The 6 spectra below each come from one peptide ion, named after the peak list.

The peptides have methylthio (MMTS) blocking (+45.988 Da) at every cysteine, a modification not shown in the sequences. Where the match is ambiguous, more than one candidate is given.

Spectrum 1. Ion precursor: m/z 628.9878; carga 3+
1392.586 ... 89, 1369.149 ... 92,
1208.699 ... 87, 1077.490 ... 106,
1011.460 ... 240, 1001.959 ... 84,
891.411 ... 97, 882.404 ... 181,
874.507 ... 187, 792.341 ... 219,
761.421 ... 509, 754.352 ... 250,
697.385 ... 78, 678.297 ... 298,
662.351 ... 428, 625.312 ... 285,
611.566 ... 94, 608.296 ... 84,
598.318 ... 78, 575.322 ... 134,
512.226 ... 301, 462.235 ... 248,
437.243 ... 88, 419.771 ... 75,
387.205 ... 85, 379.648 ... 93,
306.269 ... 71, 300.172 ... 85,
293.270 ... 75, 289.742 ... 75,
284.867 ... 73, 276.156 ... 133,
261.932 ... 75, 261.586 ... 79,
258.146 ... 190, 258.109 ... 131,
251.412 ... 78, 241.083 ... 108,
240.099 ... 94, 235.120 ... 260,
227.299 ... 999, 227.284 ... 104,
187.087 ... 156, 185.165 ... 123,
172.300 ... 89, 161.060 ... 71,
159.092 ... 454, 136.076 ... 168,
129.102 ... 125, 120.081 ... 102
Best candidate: PHYNLEQELVSLWEK, secure
Backbone bonds with an ion: 11 of 14
Ion assignments:
1392.586 ... 89 "?", 1369.149 ... 92 "?",
1208.699 ... 87 "?", 1077.490 ... 106 "?",
1011.460 ... 240 "b8+", 1001.959 ... 84 "?",
891.411 ... 97 "?", 882.404 ... 181 "b7+",
874.507 ... 187 "y7+", 792.341 ... 219 "?",
761.421 ... 509 "y6+", 754.352 ... 250 "b6+",
697.385 ... 78 "?", 678.297 ... 298 "?",
662.351 ... 428 "y5+", 625.312 ... 285 "b5+",
611.566 ... 94 "?", 608.296 ... 84 "?",
598.318 ... 78 "?", 575.322 ... 134 "y4+",
512.226 ... 301 "b4+", 462.235 ... 248 "y3+",
437.243 ... 88 "?", 419.771 ... 75 "?",
387.205 ... 85 "internal-SLW", 379.648 ... 93 "?",
306.269 ... 71 "?", 300.172 ... 85 "internal-LW",
293.270 ... 75 "?", 289.742 ... 75 "?",
284.867 ... 73 "?", 276.156 ... 133 "y2+",
261.932 ... 75 "?", 261.586 ... 79 "?",
258.146 ... 190 "y2-H2O+", 258.109 ... 131 "internal-EQ",
251.412 ... 78 "?", 241.083 ... 108 "?",
240.099 ... 94 "internal-EQ-H2O", 235.120 ... 260 "b2+",
227.299 ... 999 "?", 227.284 ... 104 "?",
187.087 ... 156 "?", 185.165 ... 123 "?",
172.300 ... 89 "?", 161.060 ... 71 "?",
159.092 ... 454 "immonium W", 136.076 ... 168 "immonium Y",
129.102 ... 125 "y1-H2O+", 120.081 ... 102 "?"

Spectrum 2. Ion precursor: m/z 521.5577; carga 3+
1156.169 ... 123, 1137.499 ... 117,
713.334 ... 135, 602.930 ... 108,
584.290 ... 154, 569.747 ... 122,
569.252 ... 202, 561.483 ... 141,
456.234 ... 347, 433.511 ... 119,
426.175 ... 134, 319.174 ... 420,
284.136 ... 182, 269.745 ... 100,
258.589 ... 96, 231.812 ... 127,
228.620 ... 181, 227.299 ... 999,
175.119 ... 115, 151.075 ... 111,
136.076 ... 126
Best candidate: SGSGHSSSYEQHGSR, probable
Backbone bonds with an ion: 6 of 14
Ion assignments:
1156.169 ... 123 "?", 1137.499 ... 117 "y10+",
713.334 ... 135 "y6+", 602.930 ... 108 "?",
584.290 ... 154 "y5+", 569.747 ... 122 "?",
569.252 ... 202 "y10++", 561.483 ... 141 "?",
456.234 ... 347 "y4+", 433.511 ... 119 "?",
426.175 ... 134 "b5+", 319.174 ... 420 "y3+",
284.136 ... 182 "y5-NH3++", 269.745 ... 100 "?",
258.589 ... 96 "?", 231.812 ... 127 "?",
228.620 ... 181 "y4++", 227.299 ... 999 "?",
175.119 ... 115 "y1+", 151.075 ... 111 "?",
136.076 ... 126 "immonium Y"

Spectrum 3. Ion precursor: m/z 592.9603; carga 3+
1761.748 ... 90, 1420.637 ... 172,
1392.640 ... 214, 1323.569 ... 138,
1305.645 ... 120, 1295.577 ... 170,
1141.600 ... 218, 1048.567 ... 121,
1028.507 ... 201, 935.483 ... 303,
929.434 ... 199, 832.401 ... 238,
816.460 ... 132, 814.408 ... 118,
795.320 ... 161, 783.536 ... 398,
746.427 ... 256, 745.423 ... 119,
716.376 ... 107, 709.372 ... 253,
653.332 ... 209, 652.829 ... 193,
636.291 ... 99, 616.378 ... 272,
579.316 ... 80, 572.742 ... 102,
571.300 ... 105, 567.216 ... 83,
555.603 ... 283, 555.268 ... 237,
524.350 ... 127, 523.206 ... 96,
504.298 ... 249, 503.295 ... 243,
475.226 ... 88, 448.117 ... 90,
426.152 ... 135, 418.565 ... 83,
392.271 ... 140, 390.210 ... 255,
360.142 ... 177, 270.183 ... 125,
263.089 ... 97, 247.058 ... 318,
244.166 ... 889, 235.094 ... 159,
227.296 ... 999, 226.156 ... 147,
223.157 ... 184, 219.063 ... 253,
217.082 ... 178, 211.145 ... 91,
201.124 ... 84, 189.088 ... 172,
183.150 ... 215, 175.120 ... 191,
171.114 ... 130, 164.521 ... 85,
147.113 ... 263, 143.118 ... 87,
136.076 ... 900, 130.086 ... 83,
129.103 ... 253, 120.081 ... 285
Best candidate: LPCIYLVDSGGAYLPK + a sodium ion in place of a proton (+21.982 Da) (site open), probable
Ion assignments:
1761.748 ... 90 "?", 1420.637 ... 172 "b13+",
1392.640 ... 214 "a13+", 1323.569 ... 138 "?",
1305.645 ... 120 "?", 1295.577 ... 170 "?",
1141.600 ... 218 "y11+", 1048.567 ... 121 "?",
1028.507 ... 201 "y10+", 935.483 ... 303 "?",
929.434 ... 199 "y9+", 832.401 ... 238 "y15++",
816.460 ... 132 "?", 814.408 ... 118 "?",
795.320 ... 161 "?", 783.536 ... 398 "?",
746.427 ... 256 "?", 745.423 ... 119 "?",
716.376 ... 107 "?", 709.372 ... 253 "y13++",
653.332 ... 209 "y12++ isotope", 652.829 ... 193 "y12++",
636.291 ... 99 "b5+", 616.378 ... 272 "?",
579.316 ... 80 "?", 572.742 ... 102 "?",
571.300 ... 105 "y11++", 567.216 ... 83 "?",
555.603 ... 283 "y15+++ isotope", 555.268 ... 237 "y15+++",
524.350 ... 127 "?", 523.206 ... 96 "internal-PCIY",
504.298 ... 249 "?", 503.295 ... 243 "?",
475.226 ... 88 "?", 448.117 ... 90 "?",
426.152 ... 135 "internal-CIY", 418.565 ... 83 "?",
392.271 ... 140 "?", 390.210 ... 255 "?",
360.142 ... 177 "b3+", 270.183 ... 125 "?",
263.089 ... 97 "?", 247.058 ... 318 "?",
244.166 ... 889 "y2+", 235.094 ... 159 "?",
227.296 ... 999 "?", 226.156 ... 147 "y2-H2O+",
223.157 ... 184 "?", 219.063 ... 253 "?",
217.082 ... 178 "?", 211.145 ... 91 "b2+",
201.124 ... 84 "?", 189.088 ... 172 "?",
183.150 ... 215 "a2+", 175.120 ... 191 "?",
171.114 ... 130 "?", 164.521 ... 85 "?",
147.113 ... 263 "y1+", 143.118 ... 87 "?",
136.076 ... 900 "immonium Y", 130.086 ... 83 "y1-NH3+",
129.103 ... 253 "y1-H2O+", 120.081 ... 285 "?"

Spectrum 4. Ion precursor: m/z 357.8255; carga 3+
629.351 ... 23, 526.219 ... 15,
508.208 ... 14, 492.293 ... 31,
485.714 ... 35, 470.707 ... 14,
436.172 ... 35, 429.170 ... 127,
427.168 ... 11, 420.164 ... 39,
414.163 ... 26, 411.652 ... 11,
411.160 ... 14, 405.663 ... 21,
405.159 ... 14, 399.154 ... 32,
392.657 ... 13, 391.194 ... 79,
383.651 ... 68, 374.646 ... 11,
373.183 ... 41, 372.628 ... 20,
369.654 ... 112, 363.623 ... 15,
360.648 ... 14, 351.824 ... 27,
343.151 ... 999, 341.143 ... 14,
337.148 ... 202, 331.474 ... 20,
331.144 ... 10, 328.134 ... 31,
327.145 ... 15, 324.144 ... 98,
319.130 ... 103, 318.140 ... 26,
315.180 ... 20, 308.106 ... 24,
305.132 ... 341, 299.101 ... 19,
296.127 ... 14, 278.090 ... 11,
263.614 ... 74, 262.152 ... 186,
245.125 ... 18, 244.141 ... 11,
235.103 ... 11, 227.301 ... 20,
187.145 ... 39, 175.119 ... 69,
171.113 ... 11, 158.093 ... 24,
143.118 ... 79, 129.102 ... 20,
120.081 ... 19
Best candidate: TLLEGEESR and a calcium ion in place of two protons (+37.947 Da), position not fixed by the fragments, probable
Ion assignments:
629.351 ... 23 "?", 526.219 ... 15 "?",
508.208 ... 14 "?", 492.293 ... 31 "?",
485.714 ... 35 "y8++", 470.707 ... 14 "?",
436.172 ... 35 "?", 429.170 ... 127 "y7++",
427.168 ... 11 "?", 420.164 ... 39 "y7-H2O++",
414.163 ... 26 "?", 411.652 ... 11 "?",
411.160 ... 14 "?", 405.663 ... 21 "?",
405.159 ... 14 "?", 399.154 ... 32 "?",
392.657 ... 13 "?", 391.194 ... 79 "y3+",
383.651 ... 68 "?", 374.646 ... 11 "?",
373.183 ... 41 "y3-H2O+", 372.628 ... 20 "y6++",
369.654 ... 112 "?", 363.623 ... 15 "y6-H2O++",
360.648 ... 14 "?", 351.824 ... 27 "p-H2O+++",
343.151 ... 999 "?", 341.143 ... 14 "?",
337.148 ... 202 "?", 331.474 ... 20 "?",
331.144 ... 10 "?", 328.134 ... 31 "?",
327.145 ... 15 "?", 324.144 ... 98 "y8+++",
319.130 ... 103 "?", 318.140 ... 26 "?",
315.180 ... 20 "?", 308.106 ... 24 "y5++",
305.132 ... 341 "?", 299.101 ... 19 "y5-H2O++",
296.127 ... 14 "?", 278.090 ... 11 "?",
263.614 ... 74 "?", 262.152 ... 186 "y2+",
245.125 ... 18 "y2-NH3+", 244.141 ... 11 "y2-H2O+",
235.103 ... 11 "?", 227.301 ... 20 "?",
187.145 ... 39 "a2+", 175.119 ... 69 "y1+",
171.113 ... 11 "?", 158.093 ... 24 "y1-NH3+",
143.118 ... 79 "?", 129.102 ... 20 "?",
120.081 ... 19 "?"

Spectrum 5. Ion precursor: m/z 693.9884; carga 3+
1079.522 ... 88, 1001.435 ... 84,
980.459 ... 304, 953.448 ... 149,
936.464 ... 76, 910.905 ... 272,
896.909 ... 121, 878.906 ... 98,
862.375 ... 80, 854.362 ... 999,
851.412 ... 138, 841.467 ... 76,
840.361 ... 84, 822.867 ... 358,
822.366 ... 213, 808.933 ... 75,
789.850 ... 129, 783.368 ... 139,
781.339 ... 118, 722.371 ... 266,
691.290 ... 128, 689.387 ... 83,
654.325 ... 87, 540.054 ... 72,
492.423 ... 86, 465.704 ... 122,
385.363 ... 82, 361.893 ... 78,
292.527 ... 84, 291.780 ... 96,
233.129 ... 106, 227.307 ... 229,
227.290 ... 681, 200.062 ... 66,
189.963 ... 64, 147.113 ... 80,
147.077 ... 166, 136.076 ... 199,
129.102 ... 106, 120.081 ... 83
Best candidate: VDRPADEM[Oxidation]AVEEPTEIIGA with a sodium ion in place of a proton (+21.982 Da) (unlocalised), probable
Ion assignments:
1079.522 ... 88 "y10+", 1001.435 ... 84 "b9+",
980.459 ... 304 "y9+", 953.448 ... 149 "?",
936.464 ... 76 "?", 910.905 ... 272 "b16++",
896.909 ... 121 "?", 878.906 ... 98 "?",
862.375 ... 80 "?", 854.362 ... 999 "b15++",
851.412 ... 138 "y8+", 841.467 ... 76 "?",
840.361 ... 84 "?", 822.867 ... 358 "?",
822.366 ... 213 "?", 808.933 ... 75 "?",
789.850 ... 129 "b14++", 783.368 ... 139 "b7+",
781.339 ... 118 "b14-NH3++", 722.371 ... 266 "?",
691.290 ... 128 "?", 689.387 ... 83 "?",
654.325 ... 87 "b6+", 540.054 ... 72 "?",
492.423 ... 86 "?", 465.704 ... 122 "b8++",
385.363 ... 82 "?", 361.893 ... 78 "?",
292.527 ... 84 "?", 291.780 ... 96 "?",
233.129 ... 106 "?", 227.307 ... 229 "?",
227.290 ... 681 "?", 200.062 ... 66 "?",
189.963 ... 64 "?", 147.113 ... 80 "?",
147.077 ... 166 "y2+", 136.076 ... 199 "?",
129.102 ... 106 "?", 120.081 ... 83 "?"

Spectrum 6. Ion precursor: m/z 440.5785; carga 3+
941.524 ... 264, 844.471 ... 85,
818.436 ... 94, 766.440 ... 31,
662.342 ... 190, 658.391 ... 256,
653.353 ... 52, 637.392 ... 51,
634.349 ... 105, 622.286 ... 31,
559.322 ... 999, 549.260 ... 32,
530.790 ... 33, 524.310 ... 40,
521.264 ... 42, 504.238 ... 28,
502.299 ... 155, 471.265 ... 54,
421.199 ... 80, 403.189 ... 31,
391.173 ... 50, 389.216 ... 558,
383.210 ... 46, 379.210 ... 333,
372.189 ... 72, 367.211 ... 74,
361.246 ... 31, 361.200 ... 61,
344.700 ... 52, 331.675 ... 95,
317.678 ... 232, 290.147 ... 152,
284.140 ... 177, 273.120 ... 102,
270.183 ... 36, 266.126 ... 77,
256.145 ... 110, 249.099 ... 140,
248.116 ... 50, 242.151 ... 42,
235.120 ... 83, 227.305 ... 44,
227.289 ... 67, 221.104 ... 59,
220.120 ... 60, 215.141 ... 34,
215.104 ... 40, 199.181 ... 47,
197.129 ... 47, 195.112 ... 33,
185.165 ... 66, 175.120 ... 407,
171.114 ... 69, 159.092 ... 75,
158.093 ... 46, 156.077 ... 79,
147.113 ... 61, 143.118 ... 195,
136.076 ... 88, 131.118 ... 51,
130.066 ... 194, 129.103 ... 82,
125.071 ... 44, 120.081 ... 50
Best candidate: LQHPWVGIVN[Deamidated]R, secure
Backbone bonds with an ion: 9 of 10
Ion assignments:
941.524 ... 264 "y8+", 844.471 ... 85 "y7+",
818.436 ... 94 "b7+", 766.440 ... 31 "?",
662.342 ... 190 "b5+", 658.391 ... 256 "y6+",
653.353 ... 52 "?", 637.392 ... 51 "?",
634.349 ... 105 "a5+", 622.286 ... 31 "?",
559.322 ... 999 "y5+", 549.260 ... 32 "internal-QHPW",
530.790 ... 33 "?", 524.310 ... 40 "?",
521.264 ... 42 "?", 504.238 ... 28 "?",
502.299 ... 155 "y4+", 471.265 ... 54 "y8++",
421.199 ... 80 "internal-HPW", 403.189 ... 31 "?",
391.173 ... 50 "?", 389.216 ... 558 "y3+",
383.210 ... 46 "internal-PWV", 379.210 ... 333 "b3+",
372.189 ... 72 "y3-NH3+", 367.211 ... 74 "?",
361.246 ... 31 "?", 361.200 ... 61 "b3-H2O+",
344.700 ... 52 "?", 331.675 ... 95 "b5++",
317.678 ... 232 "?", 290.147 ... 152 "y2+",
284.140 ... 177 "internal-PW", 273.120 ... 102 "y2-NH3+",
270.183 ... 36 "internal-VGI", 266.126 ... 77 "internal-QH",
256.145 ... 110 "internal-PW-CO", 249.099 ... 140 "?",
248.116 ... 50 "?", 242.151 ... 42 "b2+",
235.120 ... 83 "internal-HP", 227.305 ... 44 "?",
227.289 ... 67 "?", 221.104 ... 59 "?",
220.120 ... 60 "?", 215.141 ... 34 "?",
215.104 ... 40 "internal-VN[Deamidated]", 199.181 ... 47 "?",
197.129 ... 47 "?", 195.112 ... 33 "y3++",
185.165 ... 66 "?", 175.120 ... 407 "y1+",
171.114 ... 69 "internal-GI", 159.092 ... 75 "immonium W",
158.093 ... 46 "y1-NH3+", 156.077 ... 79 "?",
147.113 ... 61 "?", 143.118 ... 195 "internal-GI-CO",
136.076 ... 88 "?", 131.118 ... 51 "?",
130.066 ... 194 "?", 129.103 ... 82 "?",
125.071 ... 44 "?", 120.081 ... 50 "?"

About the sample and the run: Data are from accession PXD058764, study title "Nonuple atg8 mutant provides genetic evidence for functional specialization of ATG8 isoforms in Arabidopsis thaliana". The sample is from Arabidopsis thaliana. The study tests whether the nine ATG8 isoforms of Arabidopsis thaliana have specialised functions, using a nonuple atg8 mutant complemented with single isoforms. Proximity labelling proteomics (TurboID fused to ATG8A or ATG8H, with TurboID alone as control) in seedlings under nitrogen starvation or control medium identifies isoform-specific interactors. The sample: strain: Col-0; material: seedlings, 7-day-old; extract: streptavidin pull-down of biotinylated proteins, on-bead trypsin digest. Cleavage enzyme: trypsin. Instrument and fragmentation method: Orbitrap Exploris 480, HCD.